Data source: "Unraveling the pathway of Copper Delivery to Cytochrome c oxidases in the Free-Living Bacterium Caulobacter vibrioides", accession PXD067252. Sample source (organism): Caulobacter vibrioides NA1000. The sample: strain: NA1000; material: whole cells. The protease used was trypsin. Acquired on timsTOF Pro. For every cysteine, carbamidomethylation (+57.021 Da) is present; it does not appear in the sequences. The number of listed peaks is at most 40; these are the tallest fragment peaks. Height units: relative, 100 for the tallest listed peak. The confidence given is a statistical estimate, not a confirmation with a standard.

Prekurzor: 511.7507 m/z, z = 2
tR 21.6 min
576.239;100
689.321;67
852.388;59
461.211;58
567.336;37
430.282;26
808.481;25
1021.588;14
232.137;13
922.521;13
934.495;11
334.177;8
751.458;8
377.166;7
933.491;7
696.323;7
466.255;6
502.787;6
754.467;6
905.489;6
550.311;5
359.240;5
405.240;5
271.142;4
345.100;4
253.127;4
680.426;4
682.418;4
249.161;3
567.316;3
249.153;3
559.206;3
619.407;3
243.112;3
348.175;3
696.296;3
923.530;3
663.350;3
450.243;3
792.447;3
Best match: AVYLDGGDGR (0.99)
Modifications: none; Formula: C43H67N13O16; Calculated mass: 1021.4829 Da; Precursor error: +3.9 ppm; Explained intensity: 53%; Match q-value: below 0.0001; Taxon: Caulobacter vibrioides; Order not fixed by the main ion series: A1-V2, G6-R10
Marked peaks: 461.211 is y5, 576.239 is y6 +D, 689.321 is y7 +L, 852.388 is y8 +Y, 334.177 is b3 +AVY, 559.206 is y6-NH3